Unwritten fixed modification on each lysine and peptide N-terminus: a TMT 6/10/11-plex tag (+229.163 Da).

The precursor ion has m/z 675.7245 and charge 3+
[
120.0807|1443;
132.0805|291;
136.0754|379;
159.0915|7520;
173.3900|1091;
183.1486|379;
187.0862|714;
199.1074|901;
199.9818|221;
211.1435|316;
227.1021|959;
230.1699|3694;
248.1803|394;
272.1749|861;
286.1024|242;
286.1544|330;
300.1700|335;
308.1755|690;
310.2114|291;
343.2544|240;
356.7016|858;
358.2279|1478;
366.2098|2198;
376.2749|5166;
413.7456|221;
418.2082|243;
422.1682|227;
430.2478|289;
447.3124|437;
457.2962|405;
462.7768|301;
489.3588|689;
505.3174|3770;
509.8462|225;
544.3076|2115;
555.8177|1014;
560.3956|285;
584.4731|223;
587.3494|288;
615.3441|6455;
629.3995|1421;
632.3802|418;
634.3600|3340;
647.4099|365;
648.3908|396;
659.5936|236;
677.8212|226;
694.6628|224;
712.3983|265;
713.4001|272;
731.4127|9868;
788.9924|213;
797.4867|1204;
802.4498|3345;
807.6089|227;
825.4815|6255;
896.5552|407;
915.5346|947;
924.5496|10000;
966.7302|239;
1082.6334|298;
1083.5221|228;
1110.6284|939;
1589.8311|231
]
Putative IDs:
1. QWAPIVWLAPEEK: confident
Modifications: only the fixed ones
Calculated monoisotopic mass: 2024.1501 Da
Mass error: +0.8 ppm
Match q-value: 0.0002
Order not fixed by the main ion series: none
Explained peaks: 159.0915: imm(W), 183.1486: int PI-28, 199.1074: int PE-28, 211.1435: int PI, 227.1021: int PE, 230.1699: cleaved tag, 272.1749: int WL-28, 286.1544: int VW, 300.1700: int WL, 310.2114: int PIV, 358.2279: b1, 366.2098: y4^2, 376.2749: y1, 505.3174: y2, 544.3076: b2, 587.3494: a3, 615.3441: b3, 634.3600: y3, 712.3983: b4, 713.4001: y4-18, 731.4127: y4, 797.4867: a5, 802.4498: y5, 825.4815: b5, 896.5552: a6, 915.5346: y6, 924.5496: b6, 1082.6334: a7, 1110.6284: b7

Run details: Organism: Drosophila melanogaster. The sample: run type: fraction series; strain: w1118; material: thorax (skeletal muscle), male; mixed conditions: age 1 week and 8 weeks; fraction: 9. Digestion of the proteins employed trypsin. Precursors were fragmented using HCD; instrument: Orbitrap Fusion.